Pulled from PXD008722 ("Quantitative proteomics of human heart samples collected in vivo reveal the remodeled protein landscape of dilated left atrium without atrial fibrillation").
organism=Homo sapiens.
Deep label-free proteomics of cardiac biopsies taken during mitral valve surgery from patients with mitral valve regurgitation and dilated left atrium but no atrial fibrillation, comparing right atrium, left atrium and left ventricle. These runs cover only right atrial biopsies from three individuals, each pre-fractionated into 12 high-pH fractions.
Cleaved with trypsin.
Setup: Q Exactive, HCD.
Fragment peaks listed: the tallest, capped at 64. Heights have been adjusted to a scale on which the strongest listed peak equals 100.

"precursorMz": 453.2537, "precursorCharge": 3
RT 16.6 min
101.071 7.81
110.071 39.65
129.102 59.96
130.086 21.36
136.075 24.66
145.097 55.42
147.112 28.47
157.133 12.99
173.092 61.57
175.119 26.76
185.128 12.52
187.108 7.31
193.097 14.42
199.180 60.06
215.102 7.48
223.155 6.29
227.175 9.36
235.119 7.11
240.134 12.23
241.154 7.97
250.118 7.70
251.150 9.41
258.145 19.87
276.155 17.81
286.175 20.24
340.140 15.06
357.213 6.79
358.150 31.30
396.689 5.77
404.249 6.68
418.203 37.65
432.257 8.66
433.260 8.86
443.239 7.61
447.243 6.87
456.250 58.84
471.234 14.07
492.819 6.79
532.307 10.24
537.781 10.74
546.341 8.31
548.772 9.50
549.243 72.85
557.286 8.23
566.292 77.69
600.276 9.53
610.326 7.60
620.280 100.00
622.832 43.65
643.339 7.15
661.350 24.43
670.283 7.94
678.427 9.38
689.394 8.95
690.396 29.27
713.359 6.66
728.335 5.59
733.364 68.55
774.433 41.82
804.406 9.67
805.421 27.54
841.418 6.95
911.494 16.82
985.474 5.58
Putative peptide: IIGYHLEQKEK
ID confidence: 0.99
Mods: none
Theoretical neutral mass: 1356.7402 Da
Error: -0.6 ppm
Explained intensity: 46%
Bond coverage: 10 of 10
Neutral mass: 1356.739 Da
Residues whose order the peaks leave open: none
Explained peaks: [(566.292, "y9^2+"), (199.180, "a2"), (129.102, "y1-H2O"), (456.250, "y7^2+"), (622.832, "y10^2+"), (774.433, "y6"), (110.071, "imm(H)"), (358.150, "int GYH"), (147.112, "y1"), (136.075, "imm(Y)"), (661.350, "y5"), (130.086, "y1-NH3"), (258.145, "y2-H2O"), (276.155, "y2"), (911.494, "y7"), (471.234, "int IGYH"), (537.781, "y8^2+"), (532.307, "y4"), (227.175, "b2"), (557.286, "y9-H2O^2+"), (101.071, "imm(Q)"), (643.339, "y5-H2O"), (404.249, "y3")]
Likely co-fragmented peptide: TALAMGADR (2+, m/z 453.23): b2 173.092, y1 175.119, b3 286.175, b4 357.213, y4 418.203, y5 549.243, y6 620.280, y7 733.364, y8 804.406